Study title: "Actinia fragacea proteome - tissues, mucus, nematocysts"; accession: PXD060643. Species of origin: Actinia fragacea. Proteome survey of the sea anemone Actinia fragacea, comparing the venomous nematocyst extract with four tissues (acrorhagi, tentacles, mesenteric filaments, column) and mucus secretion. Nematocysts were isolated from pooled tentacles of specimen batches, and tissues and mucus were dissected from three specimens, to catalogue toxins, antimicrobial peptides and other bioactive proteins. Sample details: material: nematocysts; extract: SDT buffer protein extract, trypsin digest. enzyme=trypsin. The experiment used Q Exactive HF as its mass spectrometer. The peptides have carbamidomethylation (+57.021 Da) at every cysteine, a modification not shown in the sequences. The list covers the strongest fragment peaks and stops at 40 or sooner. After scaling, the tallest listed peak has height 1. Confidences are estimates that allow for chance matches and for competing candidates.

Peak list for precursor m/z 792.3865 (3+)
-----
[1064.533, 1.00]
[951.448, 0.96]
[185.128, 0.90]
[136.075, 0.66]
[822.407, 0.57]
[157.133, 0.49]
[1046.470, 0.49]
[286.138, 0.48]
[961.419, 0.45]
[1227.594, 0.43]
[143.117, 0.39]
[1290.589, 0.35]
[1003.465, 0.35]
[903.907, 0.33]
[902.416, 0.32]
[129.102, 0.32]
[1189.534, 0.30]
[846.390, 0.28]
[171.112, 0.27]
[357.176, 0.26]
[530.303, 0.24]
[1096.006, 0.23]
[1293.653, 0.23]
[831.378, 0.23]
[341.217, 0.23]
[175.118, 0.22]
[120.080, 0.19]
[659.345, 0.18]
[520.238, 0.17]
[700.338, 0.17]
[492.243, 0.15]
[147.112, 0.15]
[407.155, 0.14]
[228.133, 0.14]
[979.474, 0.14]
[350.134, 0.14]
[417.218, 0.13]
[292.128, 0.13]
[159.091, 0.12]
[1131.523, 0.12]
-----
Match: IAVGIDN(deam)ESGKTWTAMNTYFR, 98%
Backbone bonds with an ion: 14 of 20
Source protein: DELTA-actitoxin-Afr1a (B9W5G6)
Location: 33-53
Measured neutral mass: 2374.138 Da
Order not shown by the fragments: E8-K11, N17-F20
Marked peaks: 175.118 -> y1, 700.338 -> y5, 831.378 -> y6, 902.416 -> y7, 1003.465 -> y8, 1189.534 -> y9, 1290.589 -> y10, 846.390 -> y14^2+, 903.907 -> y15^2+, 961.419 -> y16^2+, 1046.470 -> y18^2+, 1096.006 -> y19^2+, 1131.523 -> y20^2+, 185.128 -> b2, 341.217 -> b4, 157.133 -> a2, 143.117 -> internal AV-CO, 171.112 -> internal AV, 228.133 -> internal AVG, 286.138 -> internal GID, 120.080 -> immonium F, 136.075 -> immonium Y, 159.091 -> immonium W